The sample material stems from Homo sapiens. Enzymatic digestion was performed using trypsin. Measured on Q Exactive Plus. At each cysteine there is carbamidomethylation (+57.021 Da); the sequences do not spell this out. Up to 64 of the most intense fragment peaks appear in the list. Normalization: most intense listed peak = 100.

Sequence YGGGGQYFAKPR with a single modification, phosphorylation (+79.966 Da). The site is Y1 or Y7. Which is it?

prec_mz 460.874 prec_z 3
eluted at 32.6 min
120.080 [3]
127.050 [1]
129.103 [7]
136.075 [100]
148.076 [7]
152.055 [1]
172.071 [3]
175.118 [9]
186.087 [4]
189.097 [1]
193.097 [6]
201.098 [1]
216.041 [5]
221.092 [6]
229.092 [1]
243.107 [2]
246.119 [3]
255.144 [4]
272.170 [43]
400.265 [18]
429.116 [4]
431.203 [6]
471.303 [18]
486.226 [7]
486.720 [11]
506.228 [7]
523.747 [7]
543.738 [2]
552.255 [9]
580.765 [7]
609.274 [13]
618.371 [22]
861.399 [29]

site: Y7 | peptide: YGGGGQY[Phospho]FAKPR. Placement on Y7 fits y9^2 at 552.255, y11^2 at 609.274 and y6 at 861.399; placement on Y1 does not.

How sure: very high
Annotated peaks:
mz,ion
120.080,immonium F
136.075,immonium Y
172.071,internal GGG
175.118,y1
186.087,internal GQ
193.097,a2
216.041,immonium Y(ph)
221.092,b2
229.092,internal GGGG
243.107,internal GGQ
255.144,y2-17
272.170,y2
400.265,y3
429.116,internal GQY[Phospho]
431.203,y6^2
471.303,y4
486.720,y7-17^2
523.747,y8^2
543.738,y9-17^2
552.255,y9^2
580.765,y10^2
609.274,y11^2
618.371,y5
861.399,y6